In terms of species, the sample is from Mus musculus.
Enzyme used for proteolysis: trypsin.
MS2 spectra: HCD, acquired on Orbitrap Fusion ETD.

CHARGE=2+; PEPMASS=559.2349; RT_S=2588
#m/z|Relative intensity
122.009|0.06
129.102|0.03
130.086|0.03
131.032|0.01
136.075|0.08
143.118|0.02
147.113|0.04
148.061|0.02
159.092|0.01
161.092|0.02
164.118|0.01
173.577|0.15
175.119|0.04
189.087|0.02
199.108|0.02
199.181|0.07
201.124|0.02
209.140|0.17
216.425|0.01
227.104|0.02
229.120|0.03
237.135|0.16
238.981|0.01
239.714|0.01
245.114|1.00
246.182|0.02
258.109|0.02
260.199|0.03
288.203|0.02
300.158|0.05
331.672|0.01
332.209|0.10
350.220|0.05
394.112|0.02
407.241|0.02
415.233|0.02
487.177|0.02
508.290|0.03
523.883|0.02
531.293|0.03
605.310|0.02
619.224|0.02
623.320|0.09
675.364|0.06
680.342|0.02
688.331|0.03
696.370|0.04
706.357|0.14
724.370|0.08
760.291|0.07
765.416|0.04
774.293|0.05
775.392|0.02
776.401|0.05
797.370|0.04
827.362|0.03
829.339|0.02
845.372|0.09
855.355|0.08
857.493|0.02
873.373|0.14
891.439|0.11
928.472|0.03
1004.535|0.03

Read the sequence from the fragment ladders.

The precursor ion at m/z 559.2349 carries charge 2+, so its neutral mass is 1116.455 Da.

From a start of water plus a proton (19.018), the y ions read from the C-terminal end:
y1 148.061: +129.043 = E
y2 245.114: +97.053 = P
y3 394.112: +148.998 = C(+45.99)
What remains between the final y ion and the whole peptide (MH+)? 723.35 = an unassigned stretch

b series, N-terminal end first, starting from the mass of a proton (1.007):
b2 237.135: +236.128 = a gap (could be H + V, in either order)
b3 350.220: +113.085 = L/I
b4 407.241: +57.021 = G
b5 508.290: +101.049 = T
b6 623.320: +115.030 = D
b7 724.370: +101.050 = T
End of the b ladder to MH+ - H2O: 375.08 = an unassigned stretch

So far the sequence reads {236.128}LGTDTC[Methylthio]PE, with masses in place of the unread parts. L stands for leucine or isoleucine, which have the same mass.

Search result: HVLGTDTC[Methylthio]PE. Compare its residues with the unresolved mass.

The gap of 236.128 is HV, calculated 236.127.
The whole peptide comes to 1116.458 Da, against 1116.455 measured.

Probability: 99%
Fragment assignments:
245.114  y2
209.140  a2
237.135  b2
706.357  b7-H2O
332.209  b3-H2O
623.320  b6
724.370  b7
855.355  b8-H2O
350.220  b3
696.370  a7
508.290  b5
407.241  b4
605.310  b6-H2O
394.112  y3
227.104  y2-H2O
148.061  y1